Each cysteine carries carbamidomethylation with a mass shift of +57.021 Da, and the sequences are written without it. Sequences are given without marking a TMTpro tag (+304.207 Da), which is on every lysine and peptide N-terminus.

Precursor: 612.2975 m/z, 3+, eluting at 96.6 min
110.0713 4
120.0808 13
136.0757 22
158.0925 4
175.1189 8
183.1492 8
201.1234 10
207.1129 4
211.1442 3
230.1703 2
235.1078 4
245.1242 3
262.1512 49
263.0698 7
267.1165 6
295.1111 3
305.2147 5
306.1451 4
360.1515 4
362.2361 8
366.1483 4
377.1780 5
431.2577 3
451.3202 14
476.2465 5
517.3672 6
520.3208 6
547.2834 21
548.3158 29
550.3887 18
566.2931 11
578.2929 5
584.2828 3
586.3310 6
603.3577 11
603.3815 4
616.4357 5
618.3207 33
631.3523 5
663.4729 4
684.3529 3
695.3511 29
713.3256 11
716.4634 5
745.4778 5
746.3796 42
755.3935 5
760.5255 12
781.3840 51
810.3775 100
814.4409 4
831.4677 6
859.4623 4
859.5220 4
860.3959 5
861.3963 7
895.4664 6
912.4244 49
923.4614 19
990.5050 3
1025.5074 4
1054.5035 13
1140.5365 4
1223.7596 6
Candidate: GWM[+15.9949]DIMYAAVDSR
Reliability: high, 99%
Could also be: nothing close
Molecular formula: C74[13C]7H124N18[15N]2O24S2 | Mass error: -0.4 ppm | Intensity explained: 74% | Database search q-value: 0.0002 | Stretches of unproven order: none
Peak annotations:
110.0713 4 unassigned
120.0808 13 unassigned
136.0757 22 immonium Y
158.0925 4 y1-NH3
175.1189 8 y1
183.1492 8 unassigned
201.1234 10 unassigned
207.1129 4 int. YA-CO
211.1442 3 unassigned
230.1703 2 unassigned
235.1078 4 int. YA
245.1242 3 y2-NH3
262.1512 49 y2
263.0698 7 int. M[+15.9949]D
267.1165 6 int. MY-CO
295.1111 3 int. MY
305.2147 5 cleaved tag
306.1451 4 int. YAA
360.1515 4 y3-NH3
362.2361 8 b1
366.1483 4 int. MYA
377.1780 5 y3
431.2577 3 unassigned
451.3202 14 unassigned
476.2465 5 y4
517.3672 6 unassigned
520.3208 6 a2
547.2834 21 y5
548.3158 29 b2
550.3887 18 unassigned
566.2931 11 unassigned
578.2929 5 unassigned
584.2828 3 unassigned
586.3310 6 unassigned
603.3577 11 unassigned
603.3815 4 unassigned
616.4357 5 unassigned
618.3207 33 y6
631.3523 5 b3-CH4SO
663.4729 4 unassigned
684.3529 3 unassigned
695.3511 29 b3
713.3256 11 unassigned
716.4634 5 unassigned
745.4778 5 unassigned
746.3796 42 b4-CH4SO
755.3935 5 unassigned
760.5255 12 unassigned
781.3840 51 y7
810.3775 100 b4
814.4409 4 unassigned
831.4677 6 unassigned
859.4623 4 b5-CH4SO
859.5220 4 unassigned
860.3959 5 unassigned
861.3963 7 unassigned
895.4664 6 a5
912.4244 49 y8
923.4614 19 b5
990.5050 3 b6-CH4SO
1025.5074 4 y9
1054.5035 13 b6
1140.5365 4 y10
1223.7596 6 unassigned

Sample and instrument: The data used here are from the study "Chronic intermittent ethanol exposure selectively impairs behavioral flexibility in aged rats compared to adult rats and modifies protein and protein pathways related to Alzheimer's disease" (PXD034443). The specimen is from Rattus norvegicus. The sample: material: hippocampus; time: young adult (8 weeks old at start); tmt mix: ethanol gavage and water gavage rats; fraction: 5. The sample was digested using trypsin. The instrument in this experiment was Q Exactive HF.